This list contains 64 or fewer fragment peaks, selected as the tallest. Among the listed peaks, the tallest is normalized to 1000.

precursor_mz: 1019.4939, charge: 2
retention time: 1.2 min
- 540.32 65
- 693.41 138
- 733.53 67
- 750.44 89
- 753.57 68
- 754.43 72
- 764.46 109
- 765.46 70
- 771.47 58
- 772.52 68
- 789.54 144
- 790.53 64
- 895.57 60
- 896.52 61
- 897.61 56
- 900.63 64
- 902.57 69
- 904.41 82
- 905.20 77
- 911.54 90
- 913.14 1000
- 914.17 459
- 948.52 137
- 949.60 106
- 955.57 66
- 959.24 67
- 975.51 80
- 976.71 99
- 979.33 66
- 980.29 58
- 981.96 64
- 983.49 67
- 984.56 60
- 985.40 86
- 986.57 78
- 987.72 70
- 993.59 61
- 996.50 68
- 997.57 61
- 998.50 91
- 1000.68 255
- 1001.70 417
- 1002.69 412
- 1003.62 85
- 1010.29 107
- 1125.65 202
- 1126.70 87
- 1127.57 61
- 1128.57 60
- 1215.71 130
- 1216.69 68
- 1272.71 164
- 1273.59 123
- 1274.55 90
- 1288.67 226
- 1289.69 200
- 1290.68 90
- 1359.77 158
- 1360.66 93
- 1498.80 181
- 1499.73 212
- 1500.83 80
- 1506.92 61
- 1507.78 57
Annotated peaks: 693.41 (y6) | 764.46 (y7) | 911.54 (y8) | 1125.65 (y10) | 1288.67 (y11) | 1498.80 (y13) | 913.14 (y16^2) | 540.32 (b5) | 750.44 (b7) | 1127.57 (b10) | 733.53 (b7-NH3) | 895.57 (b8-H2O) | 896.52 (b8-NH3) | 1499.73 (b14-NH3) | 765.46 (y7 isotope) | 1126.70 (y10 isotope) | 1289.69 (y11 isotope) | 1500.83 (b14-NH3 isotope)
Top hit: VNPDNPIYLTM[Oxidation]AGNEVFK, probable
Theoretical neutral mass: 2036.9877 Da | Mass error: -7.1 ppm | Matched intensity: 37% | Backbone bonds with an ion: 7 of 17 | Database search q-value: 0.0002 | Neutral mass: 2036.973 Da

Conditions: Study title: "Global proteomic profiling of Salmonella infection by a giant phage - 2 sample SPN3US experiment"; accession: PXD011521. The study profiles the proteome of Salmonella enterica serovar Typhimurium cells infected with the giant phage SPN3US. It compares them with an uninfected culture at 20 minutes post infection. Each sample's gel lane was cut into six slices that were analysed separately. The proteins were cleaved with trypsin. The instrument in this experiment was LTQ Orbitrap Velos. Low-resolution MS/MS; allow 0.5 m/z on fragment masses.